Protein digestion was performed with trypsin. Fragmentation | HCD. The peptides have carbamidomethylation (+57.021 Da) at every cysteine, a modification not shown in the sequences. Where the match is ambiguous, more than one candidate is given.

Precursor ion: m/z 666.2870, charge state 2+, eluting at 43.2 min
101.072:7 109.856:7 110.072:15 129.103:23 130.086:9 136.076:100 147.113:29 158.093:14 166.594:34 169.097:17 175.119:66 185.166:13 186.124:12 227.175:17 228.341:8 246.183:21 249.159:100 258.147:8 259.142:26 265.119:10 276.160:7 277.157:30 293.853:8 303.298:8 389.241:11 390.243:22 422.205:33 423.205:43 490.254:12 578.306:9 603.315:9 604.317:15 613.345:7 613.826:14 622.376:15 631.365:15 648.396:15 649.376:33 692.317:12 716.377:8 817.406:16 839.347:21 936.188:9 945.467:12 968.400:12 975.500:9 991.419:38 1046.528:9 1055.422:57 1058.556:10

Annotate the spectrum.
y1-H2O 129.103
y1-NH3 130.086
imm Y 136.076
y1 147.113
y2 246.183
a2 249.159
b2-H2O 259.142
b2 277.157
y4 490.254
y6 692.317
y7 839.347
y8 968.400
y9 1055.422

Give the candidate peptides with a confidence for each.
- LYSEM(ox)SDEDVK (firm, 99%)

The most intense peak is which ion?
The peak at m/z 249.159 comes from a2, that is, the first 2 residues (LY), charge 1+, minus CO.